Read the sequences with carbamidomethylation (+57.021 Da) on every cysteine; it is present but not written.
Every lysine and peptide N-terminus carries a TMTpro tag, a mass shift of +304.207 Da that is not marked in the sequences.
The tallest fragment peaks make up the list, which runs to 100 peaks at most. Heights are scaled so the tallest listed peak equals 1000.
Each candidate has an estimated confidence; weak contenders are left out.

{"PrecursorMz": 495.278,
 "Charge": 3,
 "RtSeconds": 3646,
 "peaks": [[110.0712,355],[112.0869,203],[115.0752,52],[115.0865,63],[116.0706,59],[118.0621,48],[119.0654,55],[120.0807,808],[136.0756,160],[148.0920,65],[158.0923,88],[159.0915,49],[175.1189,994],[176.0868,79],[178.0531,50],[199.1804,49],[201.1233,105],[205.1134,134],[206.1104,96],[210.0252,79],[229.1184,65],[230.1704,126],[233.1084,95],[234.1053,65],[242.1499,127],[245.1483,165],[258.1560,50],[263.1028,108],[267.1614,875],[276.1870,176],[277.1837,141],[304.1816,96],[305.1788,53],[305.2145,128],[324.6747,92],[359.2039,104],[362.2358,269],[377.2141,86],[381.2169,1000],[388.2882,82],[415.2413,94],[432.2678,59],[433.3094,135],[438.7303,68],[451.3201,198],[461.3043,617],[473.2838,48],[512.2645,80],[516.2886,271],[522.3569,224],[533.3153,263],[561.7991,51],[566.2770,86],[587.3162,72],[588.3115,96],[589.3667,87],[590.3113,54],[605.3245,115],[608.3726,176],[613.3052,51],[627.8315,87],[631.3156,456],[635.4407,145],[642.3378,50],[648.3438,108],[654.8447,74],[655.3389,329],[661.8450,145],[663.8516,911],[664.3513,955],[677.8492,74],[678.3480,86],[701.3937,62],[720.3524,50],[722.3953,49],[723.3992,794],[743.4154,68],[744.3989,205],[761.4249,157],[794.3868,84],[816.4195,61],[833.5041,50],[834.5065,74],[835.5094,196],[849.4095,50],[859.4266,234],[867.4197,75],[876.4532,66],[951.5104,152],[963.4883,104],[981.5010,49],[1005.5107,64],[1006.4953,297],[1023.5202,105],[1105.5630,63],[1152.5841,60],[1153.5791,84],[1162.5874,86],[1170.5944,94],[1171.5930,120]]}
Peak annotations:
  112.0869 imm. R-17
  120.0807 imm. F
  158.0923 y1-17
  175.1189 y1
  201.1233 internal-DL-28
  229.1184 internal-DL
  258.1560 y4-18^2
  263.1028 internal-FD
  267.1614 y4^2
  305.2145 tag ion
  324.6747 y5^2
  359.2039 internal-TTR
  362.2358 b1
  381.2169 y6^2
  415.2413 y3-17
  432.2678 y3
  433.3094 a2
  438.7303 y7^2
  461.3043 b2
  512.2645 y8^2
  516.2886 y4-17
  533.3153 y4
  561.7991 y9^2
  608.3726 b3
  631.3156 y5-17
  648.3438 y5
  723.3992 b4
  743.4154 y6-18
  744.3989 y6-17
  761.4249 y6
  859.4266 y7-17
  876.4532 y7
  951.5104 b6
  1005.5107 y8-18
  1006.4953 y8-17
  1023.5202 y8
  1105.5630 y9-17
Shortlist:
  GVFDLDTTRR (prob. 0.99)
Mods: only the fixed ones
Formula: C58[13C]7H107N17[15N]2O20
Calculated monoisotopic mass: 1482.8115 Da
Bond coverage: 8 of 9
Source protein: Probable imidazolonepropionase (Amdhd1, Q9DBA8)
Taxon: Mus musculus
Precursor neutral mass: 1482.812 Da

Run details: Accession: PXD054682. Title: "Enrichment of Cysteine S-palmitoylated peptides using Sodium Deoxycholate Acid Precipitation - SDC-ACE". Organisms in this study: Acyrthosiphon pisum and Mus musculus. Carbonate membrane enrichment, NEM blocking of free cysteines, Lys-C/trypsin digestion, TMTpro labelling, SDC acid precipitation, DTT de-palmitoylation and iodoacetamide alkylation, high-pH RP fractionation into 20 fractions; nanoLC C18, Orbitrap Exploris 480, HCD. Conditions of this sample: material: tissue membrane protein fraction (pooled TMT mix of six tissues); tmt channels: kidney, heart, brain, liver, brown adipose tissue, white adipose tissue (2 replicates each), tissue mixture; extract: SDC-ACE enriched de-palmitoylated peptides; method: TMTpro labelling, high pH RP fractionation, Orbitrap Exploris 480, HCD; fraction: high pH fraction 04. Protein cleavage by trypsin. Precursors were fragmented using HCD.